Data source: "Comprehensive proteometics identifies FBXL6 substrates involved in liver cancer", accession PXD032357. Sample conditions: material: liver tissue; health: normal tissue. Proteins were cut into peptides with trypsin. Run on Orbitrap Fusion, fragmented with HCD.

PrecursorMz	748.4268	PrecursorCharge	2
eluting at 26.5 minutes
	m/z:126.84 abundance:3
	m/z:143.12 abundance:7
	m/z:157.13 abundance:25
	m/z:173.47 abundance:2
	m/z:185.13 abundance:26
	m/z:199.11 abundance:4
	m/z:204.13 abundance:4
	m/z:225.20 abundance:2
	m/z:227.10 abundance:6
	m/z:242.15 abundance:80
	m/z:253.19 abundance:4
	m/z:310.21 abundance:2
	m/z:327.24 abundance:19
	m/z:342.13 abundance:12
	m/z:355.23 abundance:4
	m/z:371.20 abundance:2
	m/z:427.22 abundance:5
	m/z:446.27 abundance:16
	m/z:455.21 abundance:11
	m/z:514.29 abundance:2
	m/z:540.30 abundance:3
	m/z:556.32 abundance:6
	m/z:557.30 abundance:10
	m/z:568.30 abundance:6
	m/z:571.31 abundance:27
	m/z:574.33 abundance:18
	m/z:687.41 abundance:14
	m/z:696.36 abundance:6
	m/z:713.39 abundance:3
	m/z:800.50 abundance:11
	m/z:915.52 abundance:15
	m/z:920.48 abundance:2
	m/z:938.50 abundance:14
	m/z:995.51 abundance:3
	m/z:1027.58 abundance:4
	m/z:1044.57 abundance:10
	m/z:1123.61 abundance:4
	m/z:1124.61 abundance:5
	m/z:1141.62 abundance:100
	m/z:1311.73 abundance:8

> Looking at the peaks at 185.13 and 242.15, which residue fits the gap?
Measured gap 57.02 versus residue mass 57.02: a match to glycine (G).

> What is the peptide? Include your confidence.
AIGLPEDLIQK[GG]GK
Confidence: 0.99

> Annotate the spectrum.
204.13 = y2 +GK, 446.27 = y3 +K[GG], 574.33 = y4 +Q, 687.41 = y5 +I, 800.50 = y6 +L, 915.52 = y7 +D, 1044.57 = y8 +E, 1141.62 = y9 +P, 571.31 = y9^2, 1311.73 = y11 +GL, 185.13 = b2 +AI, 242.15 = b3 +G, 355.23 = b4 +L, 696.36 = b7 +PED, 556.32 = y4-18, 557.30 = y4-17, 1123.61 = y9-18, 157.13 = a2, 327.24 = a4, 199.11 = int PE-28, 227.10 = int PE, 342.13 = int PED, 371.20 = int QK[GG], 455.21 = int LPED, 568.30 = int PEDLI

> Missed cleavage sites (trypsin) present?
Zero missed sites.

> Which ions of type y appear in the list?
y2, y3, y4, y5, y6, y7, y8, y9 and y11.

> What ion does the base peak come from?
Peak m/z 1141.62 -> y9: the last 9 residues (PEDLIQKGK), charge 1+.